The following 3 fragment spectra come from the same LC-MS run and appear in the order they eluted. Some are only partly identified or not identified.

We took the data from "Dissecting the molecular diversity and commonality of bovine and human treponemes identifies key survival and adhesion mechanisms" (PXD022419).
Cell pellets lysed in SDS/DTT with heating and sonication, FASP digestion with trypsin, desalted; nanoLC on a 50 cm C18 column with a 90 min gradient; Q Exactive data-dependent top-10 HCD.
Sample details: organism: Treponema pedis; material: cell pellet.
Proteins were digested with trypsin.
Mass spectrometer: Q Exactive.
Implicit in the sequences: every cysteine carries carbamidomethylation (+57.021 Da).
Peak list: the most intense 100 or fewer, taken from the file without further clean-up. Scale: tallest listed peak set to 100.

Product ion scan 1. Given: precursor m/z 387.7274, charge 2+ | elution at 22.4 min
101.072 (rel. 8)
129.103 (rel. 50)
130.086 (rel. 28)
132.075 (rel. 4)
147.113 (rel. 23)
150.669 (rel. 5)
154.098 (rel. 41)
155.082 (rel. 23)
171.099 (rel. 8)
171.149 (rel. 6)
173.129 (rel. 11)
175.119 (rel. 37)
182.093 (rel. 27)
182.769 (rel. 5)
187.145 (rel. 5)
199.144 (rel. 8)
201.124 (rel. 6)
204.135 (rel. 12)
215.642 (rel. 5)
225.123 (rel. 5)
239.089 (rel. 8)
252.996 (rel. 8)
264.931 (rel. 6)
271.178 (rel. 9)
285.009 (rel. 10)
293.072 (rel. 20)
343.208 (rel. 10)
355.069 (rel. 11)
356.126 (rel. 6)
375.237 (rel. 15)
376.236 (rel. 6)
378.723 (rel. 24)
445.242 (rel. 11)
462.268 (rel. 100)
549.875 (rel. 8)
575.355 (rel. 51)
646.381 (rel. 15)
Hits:
1) QAISSIR, strong
Formula: C32H59N11O11 | Bonds covered: 5 of 6 | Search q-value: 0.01
Peak assignments:
a1 101.072
internal IS-28 173.129
y1 175.119
b2-18 182.093
internal IS 201.124
y2-17 271.178
y3 375.237
prec-18^2 378.723
y4-17 445.242
y4 462.268
y5 575.355
y6 646.381

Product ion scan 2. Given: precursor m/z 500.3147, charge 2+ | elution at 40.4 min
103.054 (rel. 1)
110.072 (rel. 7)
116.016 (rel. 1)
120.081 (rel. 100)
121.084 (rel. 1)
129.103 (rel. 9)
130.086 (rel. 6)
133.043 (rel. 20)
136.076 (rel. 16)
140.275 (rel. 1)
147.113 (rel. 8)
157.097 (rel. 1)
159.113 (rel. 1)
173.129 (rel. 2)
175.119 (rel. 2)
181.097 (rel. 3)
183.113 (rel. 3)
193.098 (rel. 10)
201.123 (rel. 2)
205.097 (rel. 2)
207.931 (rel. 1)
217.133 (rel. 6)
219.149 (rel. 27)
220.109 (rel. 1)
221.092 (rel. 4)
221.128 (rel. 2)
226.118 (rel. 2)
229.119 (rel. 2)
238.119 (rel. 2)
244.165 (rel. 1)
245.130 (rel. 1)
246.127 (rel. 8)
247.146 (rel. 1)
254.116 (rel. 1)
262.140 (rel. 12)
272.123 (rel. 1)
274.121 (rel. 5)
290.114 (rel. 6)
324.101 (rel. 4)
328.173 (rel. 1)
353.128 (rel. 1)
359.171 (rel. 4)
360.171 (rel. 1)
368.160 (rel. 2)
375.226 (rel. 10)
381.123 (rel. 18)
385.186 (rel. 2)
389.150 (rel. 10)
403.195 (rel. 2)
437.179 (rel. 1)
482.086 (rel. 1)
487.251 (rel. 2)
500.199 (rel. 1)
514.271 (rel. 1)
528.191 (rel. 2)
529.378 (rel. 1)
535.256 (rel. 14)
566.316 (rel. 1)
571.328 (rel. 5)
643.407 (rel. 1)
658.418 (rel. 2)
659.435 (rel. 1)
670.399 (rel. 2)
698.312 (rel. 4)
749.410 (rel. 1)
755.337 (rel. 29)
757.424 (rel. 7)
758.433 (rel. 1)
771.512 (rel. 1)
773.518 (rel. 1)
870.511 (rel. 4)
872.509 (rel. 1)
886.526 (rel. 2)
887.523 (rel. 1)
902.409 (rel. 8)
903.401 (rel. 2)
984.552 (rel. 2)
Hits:
1) IDLELLRK, moderate
Peak assignments:
y1-18 129.103
y1-17 130.086
y1 147.113
a2 201.123
b2 229.119
y4 529.378
b5-18 566.316
y5 658.418
y6 771.512
y7 886.526
y7 iso1 887.523
Likely co-fragmented peptide: VGDPFNLSVGNRPK, charge 3, m/z 500.61; its peaks: b2 157.097, y2 244.165, b3 272.123, y5 571.328, y6 670.399, y7 757.424, y8 870.511, y9 984.552

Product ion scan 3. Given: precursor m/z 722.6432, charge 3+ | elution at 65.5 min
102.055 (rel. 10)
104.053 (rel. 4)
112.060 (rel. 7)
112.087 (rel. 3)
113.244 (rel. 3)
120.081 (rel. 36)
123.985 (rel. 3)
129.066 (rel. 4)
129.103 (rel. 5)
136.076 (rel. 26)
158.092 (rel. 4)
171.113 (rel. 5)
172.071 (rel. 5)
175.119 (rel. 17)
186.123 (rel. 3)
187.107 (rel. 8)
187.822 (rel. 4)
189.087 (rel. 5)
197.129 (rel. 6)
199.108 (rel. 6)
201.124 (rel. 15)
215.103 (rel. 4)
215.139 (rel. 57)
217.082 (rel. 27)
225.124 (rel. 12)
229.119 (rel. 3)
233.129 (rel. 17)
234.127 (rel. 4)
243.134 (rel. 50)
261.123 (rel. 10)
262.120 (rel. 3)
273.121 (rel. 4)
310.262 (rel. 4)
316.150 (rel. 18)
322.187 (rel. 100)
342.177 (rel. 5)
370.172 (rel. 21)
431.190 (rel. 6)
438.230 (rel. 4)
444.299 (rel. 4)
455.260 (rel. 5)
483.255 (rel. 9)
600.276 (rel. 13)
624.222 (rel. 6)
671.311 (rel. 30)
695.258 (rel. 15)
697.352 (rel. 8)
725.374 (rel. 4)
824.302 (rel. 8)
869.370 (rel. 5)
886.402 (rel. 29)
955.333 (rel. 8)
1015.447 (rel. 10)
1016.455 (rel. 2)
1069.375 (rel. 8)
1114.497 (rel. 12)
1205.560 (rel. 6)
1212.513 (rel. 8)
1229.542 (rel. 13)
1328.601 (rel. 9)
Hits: none found
Several fragments fit a peptide of similar m/z: ELIPTGNLVDVENTAYDFR, charge 3, m/z 722.70; its peaks: y1 175.119, b2 243.134, y2 322.187, y4 600.276, y5 671.311, y7 886.402, y8 1015.447, y10 1229.542